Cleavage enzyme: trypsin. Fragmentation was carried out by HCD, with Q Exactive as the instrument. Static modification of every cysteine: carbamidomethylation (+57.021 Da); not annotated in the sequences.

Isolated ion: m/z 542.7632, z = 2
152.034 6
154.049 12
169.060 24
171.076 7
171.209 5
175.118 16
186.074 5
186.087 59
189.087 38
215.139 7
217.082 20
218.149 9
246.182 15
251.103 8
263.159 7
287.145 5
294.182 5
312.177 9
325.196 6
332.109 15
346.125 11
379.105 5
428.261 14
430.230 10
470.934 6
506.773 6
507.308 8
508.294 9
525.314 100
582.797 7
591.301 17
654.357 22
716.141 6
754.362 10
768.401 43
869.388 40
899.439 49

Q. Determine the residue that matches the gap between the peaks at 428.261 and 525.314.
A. Gap: 97.053 | Match: proline (P) | Residue mass: 97.053

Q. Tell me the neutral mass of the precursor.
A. Mass (neutral) 1083.512 Da, computed as (m/z − 1.00728) × 2.

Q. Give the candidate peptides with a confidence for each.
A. GQMNEPPGVR
Assignment confidence: almost certain

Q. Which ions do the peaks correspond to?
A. 169.060 is b2-NH3, 175.118 is y1, 186.087 is b2, 263.159 is y5++, 428.261 is y4, 525.314 is y5, 654.357 is y6, 768.401 is y7, 899.439 is y8

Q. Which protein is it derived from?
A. ATP synthase subunit beta (atpD, O67828), residues 221 to 230.